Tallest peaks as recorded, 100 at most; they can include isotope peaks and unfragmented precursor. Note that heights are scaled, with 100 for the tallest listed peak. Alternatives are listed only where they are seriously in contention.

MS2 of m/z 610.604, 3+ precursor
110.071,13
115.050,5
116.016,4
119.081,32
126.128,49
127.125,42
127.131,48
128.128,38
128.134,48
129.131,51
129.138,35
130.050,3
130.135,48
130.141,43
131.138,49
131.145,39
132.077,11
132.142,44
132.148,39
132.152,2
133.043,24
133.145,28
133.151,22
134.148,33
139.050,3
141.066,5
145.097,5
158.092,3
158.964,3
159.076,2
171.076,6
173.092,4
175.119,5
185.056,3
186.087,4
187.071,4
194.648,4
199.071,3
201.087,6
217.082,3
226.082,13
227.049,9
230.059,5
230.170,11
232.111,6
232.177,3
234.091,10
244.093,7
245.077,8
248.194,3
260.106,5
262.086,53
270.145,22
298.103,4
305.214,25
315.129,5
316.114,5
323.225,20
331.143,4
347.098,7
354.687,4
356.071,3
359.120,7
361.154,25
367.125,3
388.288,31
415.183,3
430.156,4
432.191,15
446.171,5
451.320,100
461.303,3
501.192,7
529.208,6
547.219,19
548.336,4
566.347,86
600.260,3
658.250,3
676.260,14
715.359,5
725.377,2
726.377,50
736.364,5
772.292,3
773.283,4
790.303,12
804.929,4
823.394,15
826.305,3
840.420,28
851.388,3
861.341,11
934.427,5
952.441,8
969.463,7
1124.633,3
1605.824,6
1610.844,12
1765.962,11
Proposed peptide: TC(cam)VADENAENC(cam)DK(tmtpro), secure, 99%
Modified residues: carbamidomethylation on C2, carbamidomethylation on C11 and a TMTpro tag on K13
Calculated monoisotopic mass: 1828.7892 Da
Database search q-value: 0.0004
Organism: Rattus norvegicus
Assigned peaks:
ion	m/z
tag reporter	126.13
tag reporter	127.13
tag reporter	127.13
tag reporter	128.13
tag reporter	128.13
tag reporter	129.13
tag reporter	129.14
tag reporter	130.14
tag reporter	130.14
tag reporter	131.14
tag reporter	131.15
tag reporter	132.14
tag reporter	132.15
tag reporter	132.15
C(cam) immonium	133.04
tag reporter	133.15
tag reporter	133.15
tag reporter	134.15
internal NA-CO	158.09
internal AD-CO	159.08
internal AE-CO	173.09
internal NA	186.09
internal AD	187.07
internal AE	201.09
internal DE-CO	217.08
internal EN-H2O	226.08
internal C(cam)V-CO	232.11
a_2	234.09
internal EN	244.09
internal DE	245.08
internal C(cam)V	260.11
b_2	262.09
internal ADE-H2O	298.10
cleaved tag	305.21
internal ENA	315.13
internal ADE	316.11
internal C(cam)VA	331.14
y_3-H2O++	354.69
internal DEN	359.12
b_3	361.15
internal VADE	415.18
internal ADEN	430.16
b_4	432.19
internal C(cam)VAD	446.17
y_1	451.32
b_5-H2O	529.21
b_5	547.22
y_2-H2O	548.34
y_2	566.35
b_6-H2O	658.25
b_6	676.26
y_3	726.38
b_7-H2O	772.29
b_7-NH3	773.28
b_7	790.30
y_4-NH3	823.39
y_4	840.42
b_8	861.34
y_5-NH3	952.44
y_5	969.46

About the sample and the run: This sample is of Rattus norvegicus origin. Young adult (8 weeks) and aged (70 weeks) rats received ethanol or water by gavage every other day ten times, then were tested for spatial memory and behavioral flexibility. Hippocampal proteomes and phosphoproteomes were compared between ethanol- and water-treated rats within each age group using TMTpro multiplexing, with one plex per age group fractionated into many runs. Conditions of this sample: material: hippocampus; time: young adult (8 weeks old at start); tmt mix: ethanol gavage and water gavage rats; fraction: 19. Digestion of the proteins employed trypsin. The instrument in this experiment was Q Exactive HF.